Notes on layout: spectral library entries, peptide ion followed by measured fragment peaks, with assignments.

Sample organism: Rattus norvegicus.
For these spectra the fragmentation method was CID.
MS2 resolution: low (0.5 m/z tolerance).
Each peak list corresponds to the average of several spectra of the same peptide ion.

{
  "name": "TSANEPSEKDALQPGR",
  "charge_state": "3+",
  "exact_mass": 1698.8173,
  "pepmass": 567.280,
  "peak_mz": [242.20, 329.20, 330.20, 440.30, 443.00, 457.30, 458.30, 468.20, 481.50, 485.30, 486.20, 503.20, 504.50, 528.00, 530.20, 531.30, 532.20, 534.00, 536.20, 537.10, 539.30, 541.20, 545.30, 546.80, 547.50, 548.50, 549.20, 550.20, 551.20, 552.00, 552.60, 554.60, 555.70, 557.10, 557.80, 559.20, 590.50, 599.50, 600.40, 604.50, 613.50, 614.30, 622.00, 622.50, 655.10, 664.10, 668.80, 677.60, 678.30, 686.10, 687.10, 703.60, 712.10, 721.10, 721.90, 741.30, 747.70, 756.60, 757.50, 791.00, 800.10, 801.00, 805.50, 869.40],
  "relInt": [36, 248, 32, 34, 31, 189, 44, 33, 29, 46, 44, 87, 49, 352, 46, 52, 60, 30, 39, 31, 36, 49, 112, 660, 68, 64, 89, 45, 38, 29, 30, 63, 162, 103, 99, 77, 61, 553, 97, 29, 62, 36, 105, 88, 66, 105, 43, 116, 34, 164, 60, 207, 78, 390, 59, 36, 59, 1000, 173, 34, 94, 41, 38, 31],
  "ann": ["b3-H2O", "y3", "", "y4-NH3", "", "y4", "y4 M+1", "", "", "", "", "b5", "", "", "", "", "", "", "", "", "", "", "", "", "", "", "", "", "", "", "", "", "", "", "", "", "", "y11++", "", "", "", "", "", "b12++", "", "y12++", "", "b13-H2O++", "", "", "", "", "", "y13++", "", "", "", "y14++", "", "", "y15++", "", "", ""]
}
Match confidence: confident

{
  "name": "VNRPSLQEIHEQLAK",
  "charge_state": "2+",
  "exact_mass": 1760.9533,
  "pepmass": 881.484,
  "peak_mz": [370.20, 442.40, 459.40, 579.50, 588.10, 643.50, 652.60, 653.50, 661.10, 661.90, 667.40, 697.20, 698.60, 707.70, 708.40, 716.40, 717.10, 725.50, 726.60, 750.40, 751.30, 752.30, 759.20, 760.10, 764.40, 765.10, 766.40, 773.20, 774.10, 775.10, 794.80, 795.30, 799.90, 800.60, 808.80, 809.50, 817.70, 821.30, 828.20, 829.30, 837.70, 838.60, 839.70, 851.20, 863.50, 864.60, 865.20, 872.60, 873.30, 924.50, 925.50, 1037.50, 1038.50, 1039.70, 1174.50, 1175.60, 1176.70, 1303.70, 1304.70, 1305.70, 1392.70, 1393.70, 1431.70, 1432.60],
  "relInt": [62, 42, 48, 62, 164, 39, 248, 41, 128, 43, 64, 64, 48, 135, 65, 640, 421, 117, 54, 53, 66, 62, 264, 56, 122, 71, 75, 744, 122, 80, 80, 78, 213, 96, 1000, 339, 278, 34, 65, 49, 42, 92, 60, 37, 130, 247, 35, 54, 90, 283, 150, 295, 130, 45, 183, 139, 48, 201, 123, 38, 137, 94, 59, 55],
  "ann": ["b3", "", "y4", "", "y5 or b10++", "", "b11++", "", "", "", "b6", "", "", "", "y6-NH3", "b12++", "", "y6", "y6 M+1", "", "", "", "", "", "", "", "", "b13++", "", "", "", "b7", "", "", "b14++", "", "", "y7-NH3", "", "", "", "y7", "y7 M+1", "", "", "", "", "precursor-H2O++", "precursor-NH3++", "b8", "b8 M+1", "b9", "b9 M+1", "", "b10", "b10 M+1", "", "b11", "b11 M+1", "", "y12", "y12 M+1", "b12", "b12 M+1"]
}
Match confidence: confident

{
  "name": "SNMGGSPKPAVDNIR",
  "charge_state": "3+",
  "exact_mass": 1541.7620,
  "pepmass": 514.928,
  "peak_mz": [158.20, 171.10, 175.00, 197.20, 199.20, 202.10, 227.20, 242.20, 246.20, 257.20, 270.20, 274.30, 284.20, 288.30, 310.20, 313.20, 328.20, 329.20, 333.10, 341.20, 345.20, 373.40, 392.80, 393.60, 399.20, 407.30, 419.40, 428.40, 448.00, 455.50, 463.40, 474.40, 478.30, 480.30, 481.30, 493.20, 496.60, 497.40, 498.30, 499.20, 503.40, 504.80, 505.30, 506.50, 548.90, 568.50, 577.50, 596.90, 606.00, 662.60, 669.40, 671.50, 686.30, 687.50, 726.40, 727.50, 734.30, 784.50, 800.50, 801.40, 802.30, 813.30, 814.40, 855.40],
  "relInt": [38, 45, 202, 27, 46, 97, 43, 144, 55, 112, 27, 29, 41, 69, 40, 103, 135, 30, 54, 84, 97, 38, 118, 27, 52, 117, 33, 130, 37, 27, 30, 27, 34, 95, 106, 74, 100, 271, 363, 64, 265, 108, 654, 211, 67, 60, 178, 71, 1000, 64, 96, 894, 31, 28, 178, 62, 29, 66, 173, 202, 64, 100, 33, 79],
  "ann": ["", "", "y1", "", "", "b2", "", "", "", "", "y2-H2O", "", "", "y2", "", "", "", "", "b3", "", "", "", "y7++", "", "", "", "", "", "", "", "", "", "", "", "", "", "", "", "", "", "", "", "y9++", "", "y10++", "", "y11++", "", "y12++", "", "y6-H2O", "y13++", "", "", "", "", "", "y7", "", "", "", "", "", ""]
}
Match confidence: confident